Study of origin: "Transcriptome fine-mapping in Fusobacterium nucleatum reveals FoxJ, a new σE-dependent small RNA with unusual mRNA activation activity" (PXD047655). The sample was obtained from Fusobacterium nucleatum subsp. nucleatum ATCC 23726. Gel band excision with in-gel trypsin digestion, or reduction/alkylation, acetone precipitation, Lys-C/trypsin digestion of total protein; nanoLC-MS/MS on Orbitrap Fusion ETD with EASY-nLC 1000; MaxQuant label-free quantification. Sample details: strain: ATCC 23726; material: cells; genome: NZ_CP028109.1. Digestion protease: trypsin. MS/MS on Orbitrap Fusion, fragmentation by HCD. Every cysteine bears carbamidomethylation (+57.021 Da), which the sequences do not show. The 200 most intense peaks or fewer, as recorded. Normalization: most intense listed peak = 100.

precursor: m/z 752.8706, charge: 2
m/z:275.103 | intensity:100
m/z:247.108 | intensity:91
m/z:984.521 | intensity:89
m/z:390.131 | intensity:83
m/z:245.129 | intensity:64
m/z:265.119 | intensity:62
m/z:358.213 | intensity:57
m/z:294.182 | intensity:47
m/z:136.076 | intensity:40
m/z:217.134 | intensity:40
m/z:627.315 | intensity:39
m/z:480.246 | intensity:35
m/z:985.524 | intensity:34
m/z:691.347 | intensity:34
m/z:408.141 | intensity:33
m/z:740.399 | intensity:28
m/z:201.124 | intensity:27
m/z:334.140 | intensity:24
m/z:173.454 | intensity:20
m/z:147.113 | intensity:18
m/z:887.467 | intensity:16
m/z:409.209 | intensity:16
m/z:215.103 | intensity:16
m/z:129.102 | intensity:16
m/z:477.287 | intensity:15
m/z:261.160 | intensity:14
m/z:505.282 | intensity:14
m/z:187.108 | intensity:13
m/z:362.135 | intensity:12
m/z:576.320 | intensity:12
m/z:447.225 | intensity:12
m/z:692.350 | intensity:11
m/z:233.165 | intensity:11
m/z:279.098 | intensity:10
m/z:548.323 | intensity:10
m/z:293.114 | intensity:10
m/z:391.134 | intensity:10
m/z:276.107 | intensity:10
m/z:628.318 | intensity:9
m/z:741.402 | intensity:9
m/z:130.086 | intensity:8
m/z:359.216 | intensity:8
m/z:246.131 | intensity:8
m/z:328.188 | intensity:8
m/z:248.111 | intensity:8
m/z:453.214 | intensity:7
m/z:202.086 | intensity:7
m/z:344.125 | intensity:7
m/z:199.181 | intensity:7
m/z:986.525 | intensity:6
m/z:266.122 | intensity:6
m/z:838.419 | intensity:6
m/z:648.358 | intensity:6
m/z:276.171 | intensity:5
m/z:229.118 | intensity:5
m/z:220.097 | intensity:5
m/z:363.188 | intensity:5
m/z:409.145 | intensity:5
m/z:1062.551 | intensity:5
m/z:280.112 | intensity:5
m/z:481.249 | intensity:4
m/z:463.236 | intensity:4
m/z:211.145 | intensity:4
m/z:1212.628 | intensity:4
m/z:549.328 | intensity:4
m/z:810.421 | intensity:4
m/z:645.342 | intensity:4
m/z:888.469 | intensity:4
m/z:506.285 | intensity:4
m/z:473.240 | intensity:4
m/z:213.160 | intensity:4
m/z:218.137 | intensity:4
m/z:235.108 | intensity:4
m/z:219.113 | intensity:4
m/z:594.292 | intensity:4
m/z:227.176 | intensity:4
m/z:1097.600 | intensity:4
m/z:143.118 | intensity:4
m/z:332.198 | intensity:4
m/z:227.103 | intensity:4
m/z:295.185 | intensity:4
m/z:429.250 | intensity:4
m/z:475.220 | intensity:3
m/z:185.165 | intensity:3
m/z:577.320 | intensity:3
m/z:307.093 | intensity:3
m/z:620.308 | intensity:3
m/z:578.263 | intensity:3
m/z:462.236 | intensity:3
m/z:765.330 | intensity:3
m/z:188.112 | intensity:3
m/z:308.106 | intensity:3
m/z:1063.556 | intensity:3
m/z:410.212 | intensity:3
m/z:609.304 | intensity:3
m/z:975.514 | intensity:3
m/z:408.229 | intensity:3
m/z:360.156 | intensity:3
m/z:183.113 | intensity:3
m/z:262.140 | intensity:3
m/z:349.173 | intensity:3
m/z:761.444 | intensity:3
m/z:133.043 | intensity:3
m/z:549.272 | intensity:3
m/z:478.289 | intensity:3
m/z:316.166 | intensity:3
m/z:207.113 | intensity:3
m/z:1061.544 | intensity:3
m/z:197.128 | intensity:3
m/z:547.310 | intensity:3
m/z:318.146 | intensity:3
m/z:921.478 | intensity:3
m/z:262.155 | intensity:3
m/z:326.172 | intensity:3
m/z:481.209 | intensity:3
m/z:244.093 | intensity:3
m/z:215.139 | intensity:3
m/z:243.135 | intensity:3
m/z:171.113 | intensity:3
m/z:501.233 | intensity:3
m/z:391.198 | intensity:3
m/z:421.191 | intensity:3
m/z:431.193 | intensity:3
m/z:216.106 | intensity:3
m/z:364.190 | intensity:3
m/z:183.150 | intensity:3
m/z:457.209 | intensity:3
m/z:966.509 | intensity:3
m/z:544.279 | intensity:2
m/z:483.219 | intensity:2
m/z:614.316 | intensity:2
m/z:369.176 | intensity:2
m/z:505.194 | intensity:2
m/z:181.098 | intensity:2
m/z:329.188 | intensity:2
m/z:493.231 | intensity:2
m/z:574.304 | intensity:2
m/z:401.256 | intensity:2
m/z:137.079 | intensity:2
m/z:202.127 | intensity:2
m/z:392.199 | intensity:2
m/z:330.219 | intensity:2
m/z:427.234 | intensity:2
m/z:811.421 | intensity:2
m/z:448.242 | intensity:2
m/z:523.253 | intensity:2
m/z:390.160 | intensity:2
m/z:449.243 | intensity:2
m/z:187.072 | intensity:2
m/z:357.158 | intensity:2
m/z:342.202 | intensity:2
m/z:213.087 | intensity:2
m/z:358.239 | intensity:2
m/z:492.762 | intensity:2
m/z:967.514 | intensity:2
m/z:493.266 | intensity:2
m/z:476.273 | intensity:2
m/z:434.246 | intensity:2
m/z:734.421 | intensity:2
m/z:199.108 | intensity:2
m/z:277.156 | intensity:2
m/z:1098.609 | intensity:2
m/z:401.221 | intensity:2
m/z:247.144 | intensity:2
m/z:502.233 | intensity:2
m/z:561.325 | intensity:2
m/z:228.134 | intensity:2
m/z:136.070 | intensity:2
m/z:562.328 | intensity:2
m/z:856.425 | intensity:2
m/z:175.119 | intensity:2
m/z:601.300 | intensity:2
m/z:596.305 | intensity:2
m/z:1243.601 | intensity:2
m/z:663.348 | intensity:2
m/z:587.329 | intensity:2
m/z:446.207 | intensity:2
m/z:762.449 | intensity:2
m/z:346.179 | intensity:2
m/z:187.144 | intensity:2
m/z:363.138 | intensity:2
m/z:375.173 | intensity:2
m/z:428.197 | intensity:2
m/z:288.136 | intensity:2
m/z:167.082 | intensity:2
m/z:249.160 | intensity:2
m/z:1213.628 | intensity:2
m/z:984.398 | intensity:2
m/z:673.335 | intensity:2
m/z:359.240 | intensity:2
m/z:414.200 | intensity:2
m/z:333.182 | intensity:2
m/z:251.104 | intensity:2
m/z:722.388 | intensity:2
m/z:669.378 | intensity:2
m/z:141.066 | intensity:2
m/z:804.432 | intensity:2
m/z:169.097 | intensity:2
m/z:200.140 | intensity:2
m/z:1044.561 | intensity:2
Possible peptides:
1) EYDIPFLFADFK (99%)
Molecular formula: C75H101N13O20; Theoretical neutral mass: 1503.7286 Da; Cleavages seen: 10 of 11; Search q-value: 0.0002; From protein: Epoxyqueuosine reductase QueH (queH, D5RFU8); Position in protein: 159-170; Precursor neutral mass: 1503.727 Da; Stretches of unproven order: E1-Y2
Interpreted peaks: 129.102 is y1-H2O | 130.086 is y1-NH3 | 136.076 is immonium Y | 137.079 is immonium Y isotope | 147.113 is y1 | 183.150 is int IP-CO | 187.072 is int AD | 201.124 is int DI-CO | 202.127 is int DI-CO isotope | 211.145 is int IP | 217.134 is int PF-CO | 218.137 is int PF-CO isotope | 219.113 is int FA | 229.118 is int DI | 233.165 is int FL-CO | 245.129 is int PF | 246.131 is int PF isotope | 251.104 is int YD-CO | 261.160 is int FL | 265.119 is a2 | 266.122 is a2 isotope | 275.103 is b2-H2O | 276.107 is b2-H2O isotope | 276.171 is y2-H2O | 277.156 is y2-NH3 | 279.098 is int YD | 293.114 is b2 | 294.182 is y2 | 295.185 is y2 isotope | 326.172 is int DIP | 332.198 is int LFA | 334.140 is int FAD | 358.213 is int IPF | 359.216 is int IPF isotope | 390.131 is b3-H2O | 391.134 is b3-H2O isotope | 391.198 is y3-H2O | 408.141 is b3 | 408.229 is int FLF | 409.145 is b3 isotope | 409.209 is y3 | 410.212 is y3 isotope | 447.225 is int LFAD | 462.236 is y4-H2O | 473.240 is int DIPF | 480.246 is y4 | 481.209 is int FADF | 481.249 is y4 isotope | 492.762 is y8++ | 493.266 is y8++ isotope | 505.282 is int PFLF | 506.285 is int PFLF isotope | 576.320 is int PFLFA | 577.320 is int PFLFA isotope | 609.304 is y5-H2O | 627.315 is y5 | 628.318 is y5 isotope | 691.347 is int PFLFAD | 692.350 is int PFLFAD isotope | 722.388 is y6-H2O | 740.399 is y6 | 741.402 is y6 isotope | 887.467 is y7 | 888.469 is y7 isotope | 966.509 is y8-H2O | 967.514 is y8-H2O isotope | 984.521 is y8 | 985.524 is y8 isotope | 986.525 is y8 2nd isotope | 1097.600 is y9 | 1098.609 is y9 isotope | 1212.628 is y10 | 1213.628 is y10 isotope